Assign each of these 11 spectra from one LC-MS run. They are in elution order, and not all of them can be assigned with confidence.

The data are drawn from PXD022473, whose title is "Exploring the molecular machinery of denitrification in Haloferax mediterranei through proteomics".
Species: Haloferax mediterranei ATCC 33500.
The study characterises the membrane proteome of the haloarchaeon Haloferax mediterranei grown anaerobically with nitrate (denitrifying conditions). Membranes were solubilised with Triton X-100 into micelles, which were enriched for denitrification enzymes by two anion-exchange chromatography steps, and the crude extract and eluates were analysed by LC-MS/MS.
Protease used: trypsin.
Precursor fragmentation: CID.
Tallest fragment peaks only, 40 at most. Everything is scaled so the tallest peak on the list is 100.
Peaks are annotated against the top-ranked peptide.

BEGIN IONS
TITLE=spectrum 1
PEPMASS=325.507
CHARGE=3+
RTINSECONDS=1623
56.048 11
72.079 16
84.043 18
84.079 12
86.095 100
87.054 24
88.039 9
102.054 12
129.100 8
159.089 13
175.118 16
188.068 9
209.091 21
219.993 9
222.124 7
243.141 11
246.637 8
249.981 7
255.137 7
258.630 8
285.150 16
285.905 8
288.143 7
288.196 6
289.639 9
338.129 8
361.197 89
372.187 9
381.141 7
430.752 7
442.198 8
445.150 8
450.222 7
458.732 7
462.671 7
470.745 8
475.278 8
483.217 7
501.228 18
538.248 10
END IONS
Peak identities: 175.12 (y1); 361.20 (y2); 372.19 (b3); 501.23 (b4); 483.22 (b4-H2O); 87.05 (a1); 84.04 (imm E-H2O); 84.08 (imm K-NH3); 86.10 (imm L/I); 102.05 (imm E); 159.09 (imm W)
Sequence: NKEELWR 99%
From protein: Small ribosomal subunit protein uS4 (rpsD, I3R8A8)
Position in protein: 36-42
Organism: Haloferax mediterranei
Stretches of unproven order: N1-E3

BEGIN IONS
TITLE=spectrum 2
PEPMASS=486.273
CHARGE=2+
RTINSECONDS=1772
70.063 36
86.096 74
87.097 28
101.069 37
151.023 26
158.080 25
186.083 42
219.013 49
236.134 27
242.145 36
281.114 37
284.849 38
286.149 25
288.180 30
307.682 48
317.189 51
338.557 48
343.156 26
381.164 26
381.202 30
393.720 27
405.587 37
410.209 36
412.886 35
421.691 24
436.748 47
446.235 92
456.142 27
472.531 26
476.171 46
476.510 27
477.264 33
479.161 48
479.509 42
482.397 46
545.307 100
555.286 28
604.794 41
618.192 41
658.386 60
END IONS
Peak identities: 317.19 (y3); 446.24 (y4); 545.31 (y5); 658.39 (y6); 393.72 (y7²⁺); 410.21 (b5-NH3); 101.07 (a2); 477.26 (precursor-H2O²⁺); 86.10 (imm L/I)
Sequence: GAGQLVEAAR 90%
From protein: Hydroxymethylbilane synthase (hemC, I3R0S0)
Position in protein: 350-359
Organism: Haloferax mediterranei
Stretches of unproven order: G1-G3, A8-R10

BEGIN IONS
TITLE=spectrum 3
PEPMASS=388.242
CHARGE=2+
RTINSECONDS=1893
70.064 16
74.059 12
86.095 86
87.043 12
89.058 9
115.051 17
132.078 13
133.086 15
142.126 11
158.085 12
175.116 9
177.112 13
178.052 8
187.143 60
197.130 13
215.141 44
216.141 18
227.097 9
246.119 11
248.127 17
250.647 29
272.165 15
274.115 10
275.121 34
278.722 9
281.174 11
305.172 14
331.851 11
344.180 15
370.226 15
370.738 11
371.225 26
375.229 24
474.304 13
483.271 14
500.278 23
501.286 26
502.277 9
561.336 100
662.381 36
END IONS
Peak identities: 175.12 (y1); 375.23 (y3); 474.30 (y4); 561.34 (y5); 281.17 (y5²⁺); 662.38 (y6); 215.14 (b2); 272.17 (y5-H2O²⁺); 197.13 (b2-H2O); 187.14 (a2); 74.06 (imm T); 86.10 (imm L/I)
Sequence: ITSVSLR 90%
From protein: Enolase (eno, I3R8A0)
Position in protein: 4-10
Organism: Haloferax mediterranei
Stretches of unproven order: S5-L6

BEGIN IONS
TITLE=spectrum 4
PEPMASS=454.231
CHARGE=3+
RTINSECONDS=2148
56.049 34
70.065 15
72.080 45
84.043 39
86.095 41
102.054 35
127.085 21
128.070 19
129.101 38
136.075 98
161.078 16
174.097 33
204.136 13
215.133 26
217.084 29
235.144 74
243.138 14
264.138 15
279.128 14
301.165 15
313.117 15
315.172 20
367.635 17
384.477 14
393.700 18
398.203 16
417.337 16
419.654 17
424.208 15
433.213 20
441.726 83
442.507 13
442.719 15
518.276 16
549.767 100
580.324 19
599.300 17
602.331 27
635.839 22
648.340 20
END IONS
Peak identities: 648.34 (y6); 441.73 (y8²⁺); 549.77 (y10²⁺); 599.30 (y11²⁺); 129.10 (y1-H2O); 433.21 (y8-NH3²⁺); 235.14 (a2); 217.08 (SE internal); 70.07 (imm P); 72.08 (imm V); 84.04 (imm E-H2O); 86.10 (imm L/I); 102.05 (imm E); 136.08 (imm Y)
Sequence: YVSEPHAEIGMK 90%
From protein: Halocyanin (hcpA, I3RAN0)
Position in protein: 151-162
Organism: Haloferax mediterranei
Stretches of unproven order: S3-E4, P5-H6, A7-K12

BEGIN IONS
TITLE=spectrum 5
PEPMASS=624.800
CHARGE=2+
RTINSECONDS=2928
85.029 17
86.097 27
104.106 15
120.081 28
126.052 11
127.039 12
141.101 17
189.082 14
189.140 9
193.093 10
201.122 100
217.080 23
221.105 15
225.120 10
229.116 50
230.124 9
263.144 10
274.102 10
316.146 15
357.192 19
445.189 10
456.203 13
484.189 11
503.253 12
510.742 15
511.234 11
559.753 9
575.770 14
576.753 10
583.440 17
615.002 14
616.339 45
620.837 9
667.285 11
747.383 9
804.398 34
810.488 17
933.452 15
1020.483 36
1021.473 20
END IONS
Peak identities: 503.25 (y4); 616.34 (y5); 747.38 (y6); 804.40 (y7); 933.45 (y8); 1020.48 (y9); 510.74 (y9²⁺); 229.12 (b2); 316.15 (b3); 445.19 (b4); 357.19 (y3-NH3); 201.12 (a2); 217.08 (SE internal); 274.10 (SEG internal); 86.10 (imm L/I)
Sequence: DISEGMLEQAR 99%
From protein: SAM-dependent methyltransferase (pcm3, I3R3K7)
Position in protein: 72-82
Organism: Haloferax mediterranei
Stretches of unproven order: D1-I2, E8-R11

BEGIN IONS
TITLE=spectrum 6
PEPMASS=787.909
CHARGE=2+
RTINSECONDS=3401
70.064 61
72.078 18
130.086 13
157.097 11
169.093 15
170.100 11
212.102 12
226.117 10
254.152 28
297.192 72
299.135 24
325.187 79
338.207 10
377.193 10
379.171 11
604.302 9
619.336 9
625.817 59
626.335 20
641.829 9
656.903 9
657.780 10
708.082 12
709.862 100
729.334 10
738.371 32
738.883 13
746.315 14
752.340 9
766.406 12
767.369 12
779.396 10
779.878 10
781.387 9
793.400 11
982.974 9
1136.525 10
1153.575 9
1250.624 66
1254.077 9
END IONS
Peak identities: 619.34 (y5); 1153.58 (y10); 1250.62 (y11); 625.82 (y11²⁺); 709.86 (y13²⁺); 738.37 (y14²⁺); 157.10 (b2); 254.15 (b3); 325.19 (b4); 130.09 (y1-NH3); 297.19 (a4); 779.40 (precursor-NH3²⁺); 212.10 (PN internal); 226.12 (GPA internal); 299.14 (PNS internal); 70.06 (imm P)
Sequence: VGPAPNSGLYEITEK 90%
From protein: ArsR family transcriptional regulator (HFX_2106, I3R6D7)
Position in protein: 53-67
Organism: Haloferax mediterranei
Stretches of unproven order: N6-Y10, E11-K15

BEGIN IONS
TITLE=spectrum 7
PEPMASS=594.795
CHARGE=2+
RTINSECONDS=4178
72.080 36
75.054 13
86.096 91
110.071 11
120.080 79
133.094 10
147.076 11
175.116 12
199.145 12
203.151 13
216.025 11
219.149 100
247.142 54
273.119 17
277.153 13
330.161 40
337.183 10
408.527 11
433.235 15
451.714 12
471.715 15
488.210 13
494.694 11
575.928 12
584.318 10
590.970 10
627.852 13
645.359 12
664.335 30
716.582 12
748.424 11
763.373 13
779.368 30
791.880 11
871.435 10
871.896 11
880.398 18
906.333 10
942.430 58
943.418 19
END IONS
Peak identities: 175.12 (y1); 664.34 (y5); 779.37 (y6); 942.43 (y7); 471.72 (y7²⁺); 247.14 (b2); 273.12 (y2-NH3); 219.15 (a2); 72.08 (imm V); 86.10 (imm L/I); 120.08 (imm F)
Sequence: FVYDNFLDR 90%
From protein: Preprotein translocase subunit TatC (tatC2, I3R115)
Position in protein: 502-510
Organism: Haloferax mediterranei
Stretches of unproven order: F1-V2, N5-D8

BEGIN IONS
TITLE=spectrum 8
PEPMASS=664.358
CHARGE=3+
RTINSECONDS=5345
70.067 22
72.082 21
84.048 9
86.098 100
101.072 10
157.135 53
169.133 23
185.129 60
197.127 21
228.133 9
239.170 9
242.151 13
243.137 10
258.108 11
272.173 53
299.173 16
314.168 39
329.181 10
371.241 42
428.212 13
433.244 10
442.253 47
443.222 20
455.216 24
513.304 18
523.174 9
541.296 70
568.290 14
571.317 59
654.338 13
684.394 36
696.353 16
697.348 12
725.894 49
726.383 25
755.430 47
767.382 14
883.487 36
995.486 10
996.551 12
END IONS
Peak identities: 272.17 (y2); 371.24 (y3); 571.32 (y5); 684.39 (y6); 755.43 (y7); 883.49 (y8); 442.25 (y8²⁺); 725.89 (y13²⁺); 185.13 (b2); 314.17 (b3); 541.30 (b6); 995.49 (b10); 433.24 (y8-H2O²⁺); 157.14 (a2); 513.30 (a6); 169.13 (VP-CO internal); 197.13 (VP internal); 228.13 (AGV internal); 258.11 (EAG internal); 568.29 (PVEEI internal); 696.35 (PVEEIQ internal); 70.07 (imm P); 72.08 (imm V); 86.10 (imm L/I)
Sequence: ALEAGVPVEEIQAIEAVPR 90%
From protein: A-type ATP synthase subunit A (atpA, I3R1D1)
Position in protein: 539-557
Organism: Haloferax mediterranei
Stretches of unproven order: A1-L2, A4-V6, P7-E10, E15-A16, P18-R19

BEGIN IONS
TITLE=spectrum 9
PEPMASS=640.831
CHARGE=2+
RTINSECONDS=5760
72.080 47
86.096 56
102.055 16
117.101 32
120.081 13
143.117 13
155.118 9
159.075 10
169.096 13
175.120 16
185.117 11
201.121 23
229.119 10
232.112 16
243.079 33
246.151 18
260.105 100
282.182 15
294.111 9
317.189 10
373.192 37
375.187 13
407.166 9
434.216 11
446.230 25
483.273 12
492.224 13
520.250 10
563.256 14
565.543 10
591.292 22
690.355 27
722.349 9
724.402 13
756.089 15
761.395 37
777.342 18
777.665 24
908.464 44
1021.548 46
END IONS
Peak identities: 175.12 (y1); 317.19 (y3); 446.23 (y4); 690.36 (y6); 761.40 (y7); 908.46 (y8); 1021.55 (y9); 260.11 (b2); 373.19 (b3); 520.25 (b4); 591.29 (b5); 722.35 (b6); 232.11 (a2); 492.22 (C(+57.02)LFA internal); 72.08 (imm V); 86.10 (imm L/I); 102.06 (imm E); 120.08 (imm F)
Sequence: VC(+57.02)LFAMLEAAR 99%
From protein: Endoglucanase (frvX, I3R2Q9)
Position in protein: 177-187
Organism: Haloferax mediterranei
Stretches of unproven order: V1-C2

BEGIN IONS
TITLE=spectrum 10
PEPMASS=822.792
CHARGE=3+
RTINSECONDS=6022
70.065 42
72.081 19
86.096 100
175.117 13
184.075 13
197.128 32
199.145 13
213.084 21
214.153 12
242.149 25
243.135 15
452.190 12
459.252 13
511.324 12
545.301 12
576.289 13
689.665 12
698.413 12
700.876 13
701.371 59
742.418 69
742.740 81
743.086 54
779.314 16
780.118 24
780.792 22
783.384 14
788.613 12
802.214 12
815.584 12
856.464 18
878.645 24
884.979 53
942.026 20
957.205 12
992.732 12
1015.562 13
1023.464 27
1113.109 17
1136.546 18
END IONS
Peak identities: 175.12 (y1); 856.46 (y16²⁺); 884.98 (y17²⁺); 1113.11 (y21²⁺); 242.15 (b3); 698.41 (b7); 214.15 (a3); 70.07 (imm P); 72.08 (imm V); 86.10 (imm L/I)
Sequence: GALPVFLGGDNSLTVANVKPLLDR 60% or other 40%

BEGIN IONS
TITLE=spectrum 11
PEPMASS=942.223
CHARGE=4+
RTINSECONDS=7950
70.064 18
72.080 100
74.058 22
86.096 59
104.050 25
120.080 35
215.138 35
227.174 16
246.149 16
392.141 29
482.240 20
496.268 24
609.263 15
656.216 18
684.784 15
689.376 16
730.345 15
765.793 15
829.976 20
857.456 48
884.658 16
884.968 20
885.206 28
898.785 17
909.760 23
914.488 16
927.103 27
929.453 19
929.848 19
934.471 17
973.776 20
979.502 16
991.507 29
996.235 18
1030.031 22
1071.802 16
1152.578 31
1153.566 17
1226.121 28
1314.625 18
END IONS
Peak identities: 991.51 (y9); 496.27 (y9²⁺); 857.46 (y15²⁺); 979.50 (y17²⁺); 1030.03 (y18²⁺); 1314.63 (b23²⁺); 215.14 (a2); 227.17 (LL internal); 70.06 (imm P); 72.08 (imm V); 86.10 (imm L/I); 104.05 (imm M); 120.08 (imm F)
Sequence: ELADEADC(+57.02)TLVVFDETMLLPHVEFPSAFVDTVR 60% or other 40%